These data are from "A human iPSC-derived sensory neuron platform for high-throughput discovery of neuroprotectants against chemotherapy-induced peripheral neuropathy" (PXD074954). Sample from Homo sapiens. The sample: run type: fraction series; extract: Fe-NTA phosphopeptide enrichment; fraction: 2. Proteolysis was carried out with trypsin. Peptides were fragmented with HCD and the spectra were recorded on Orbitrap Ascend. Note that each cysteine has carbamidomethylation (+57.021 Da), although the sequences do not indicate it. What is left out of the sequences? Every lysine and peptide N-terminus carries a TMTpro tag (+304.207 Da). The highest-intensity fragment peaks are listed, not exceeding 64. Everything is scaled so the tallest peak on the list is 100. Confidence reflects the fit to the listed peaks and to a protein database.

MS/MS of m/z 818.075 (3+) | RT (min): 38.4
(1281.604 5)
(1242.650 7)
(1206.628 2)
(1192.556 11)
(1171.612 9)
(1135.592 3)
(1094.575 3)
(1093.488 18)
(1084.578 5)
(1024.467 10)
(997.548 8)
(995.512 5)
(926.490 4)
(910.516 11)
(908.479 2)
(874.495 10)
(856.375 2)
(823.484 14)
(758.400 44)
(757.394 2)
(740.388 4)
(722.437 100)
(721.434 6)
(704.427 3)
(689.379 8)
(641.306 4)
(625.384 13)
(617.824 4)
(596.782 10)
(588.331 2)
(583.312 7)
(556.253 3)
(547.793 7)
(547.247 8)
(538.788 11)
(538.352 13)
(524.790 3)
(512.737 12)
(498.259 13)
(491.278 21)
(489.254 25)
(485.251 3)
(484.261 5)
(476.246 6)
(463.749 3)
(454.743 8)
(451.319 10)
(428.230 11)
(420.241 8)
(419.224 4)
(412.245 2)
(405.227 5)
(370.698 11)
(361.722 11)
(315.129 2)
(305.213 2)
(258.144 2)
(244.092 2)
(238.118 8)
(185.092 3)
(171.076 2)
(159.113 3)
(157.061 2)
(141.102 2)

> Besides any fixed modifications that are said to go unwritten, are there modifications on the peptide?
Yes, it has phosphorylation on S5.

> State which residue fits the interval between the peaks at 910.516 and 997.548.
A difference of 87.032 is observed; it matches serine (S), residue mass 87.032.

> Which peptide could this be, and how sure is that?
DAPTS(ph)PASVASSSSTPSSK
How sure: 98%
Could also be: none close

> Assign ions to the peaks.
185.092 -> int PS | 258.144 -> int ASV | 305.213 -> tag ion | 361.722 -> y(4)^2 | 412.245 -> y(5)^2 | 420.241 -> b(1) | 451.319 -> y(1) | 491.278 -> b(2) | 538.352 -> y(2) | 588.331 -> b(3) | 625.384 -> y(3) | 689.379 -> b(4) | 704.427 -> y(4)-H2O | 722.437 -> y(4) | 758.400 -> b(5)-H3PO4 | 823.484 -> y(5) | 856.375 -> b(5) | 910.516 -> y(6) | 926.490 -> b(7)-H3PO4 | 997.548 -> y(7) | 1024.467 -> b(7) | 1084.578 -> y(8) | 1093.488 -> b(8)-H2O | 1171.612 -> y(9) | 1192.556 -> b(9)-H2O | 1242.650 -> y(10) | 1281.604 -> b(10)

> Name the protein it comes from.
Transducin-like enhancer protein 3 (TLE3, Q04726), residues 282 to 300.

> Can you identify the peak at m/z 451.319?
Identity of m/z 451.319: y(1) - the last residue (K), charge 1+.

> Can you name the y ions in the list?
y1, y2, y3, y4, y5, y6, y7, y8, y9 and y10.